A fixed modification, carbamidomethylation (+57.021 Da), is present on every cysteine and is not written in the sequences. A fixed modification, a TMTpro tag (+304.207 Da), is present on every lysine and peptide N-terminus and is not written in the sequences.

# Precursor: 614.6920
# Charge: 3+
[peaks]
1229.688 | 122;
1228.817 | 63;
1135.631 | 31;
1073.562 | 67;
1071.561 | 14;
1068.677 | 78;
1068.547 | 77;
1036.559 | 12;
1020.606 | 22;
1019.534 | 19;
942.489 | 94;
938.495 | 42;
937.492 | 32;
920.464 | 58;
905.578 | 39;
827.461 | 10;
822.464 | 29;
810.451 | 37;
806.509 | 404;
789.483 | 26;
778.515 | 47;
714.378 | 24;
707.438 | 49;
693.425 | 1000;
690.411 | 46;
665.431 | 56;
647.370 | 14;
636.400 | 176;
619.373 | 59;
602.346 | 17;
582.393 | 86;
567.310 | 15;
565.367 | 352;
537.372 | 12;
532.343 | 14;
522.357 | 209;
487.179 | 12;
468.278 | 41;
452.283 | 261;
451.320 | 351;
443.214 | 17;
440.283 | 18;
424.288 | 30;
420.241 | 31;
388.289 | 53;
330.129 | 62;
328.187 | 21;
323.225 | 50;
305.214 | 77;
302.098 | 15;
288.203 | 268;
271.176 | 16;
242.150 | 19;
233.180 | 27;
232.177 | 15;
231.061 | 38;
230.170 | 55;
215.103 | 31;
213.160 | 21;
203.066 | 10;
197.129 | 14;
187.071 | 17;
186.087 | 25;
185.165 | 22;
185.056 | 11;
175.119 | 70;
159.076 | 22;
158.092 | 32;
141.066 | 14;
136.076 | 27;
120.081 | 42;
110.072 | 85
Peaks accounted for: imm(F) = 120.081, int(AN-CO) = 158.092, int(DA-CO) = 159.076, int(IV-CO) = 185.165, int(AN) = 186.087, int(DA) = 187.071, int(DD-CO) = 203.066, int(IV) = 213.160, int(VD) = 215.103, int(DD) = 231.061, int(LQ) = 242.150, int(DDA) = 302.098, whole tag = 305.214, int(IVD) = 328.187, int(VDD) = 330.129, a1 = 424.288, int(IVDD) = 443.214, y1 = 451.320, b1 = 452.283, y2 = 522.357, a2 = 537.372, b2 = 565.367, y3-NH3 = 619.373, y3 = 636.400, a3 = 665.431, y4-NH3 = 690.411, b3 = 693.425, y4 = 707.438, a4 = 778.515, b4-NH3 = 789.483, b4 = 806.509, y5 = 822.464, b5 = 905.578, y6-NH3 = 920.464, y6 = 937.492, y7-NH3 = 1019.534, b6 = 1020.606, y7 = 1036.559, b7 = 1135.631
ID: FLQIVDDANAK - 0.99
Mods: only the fixed ones
Chemical formula: C71[13C]14H138N16[15N]4O24
Explained intensity: 71%
Bonds covered: 10 of 10
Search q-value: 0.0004
Source protein: Dual specificity protein phosphatase 23 (DUSP23, A0A9F5N267)
Precursor neutral mass: 1841.054 Da
Stretches of unproven order: none

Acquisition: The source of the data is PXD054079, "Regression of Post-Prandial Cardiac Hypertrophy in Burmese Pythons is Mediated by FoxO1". organism=Python bivittatus. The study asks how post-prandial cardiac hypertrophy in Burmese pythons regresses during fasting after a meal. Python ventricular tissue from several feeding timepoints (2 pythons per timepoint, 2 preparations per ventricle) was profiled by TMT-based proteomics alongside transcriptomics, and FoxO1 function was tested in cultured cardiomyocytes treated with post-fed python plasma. Sample conditions: material: heart ventricle tissue; mixed: pooled feeding timepoints (TMT multiplex). Digestion protease: trypsin. The experiment used Q Exactive HF-X as its mass spectrometer. Fragments with a clear isotope pattern were recalculated as singly charged ions.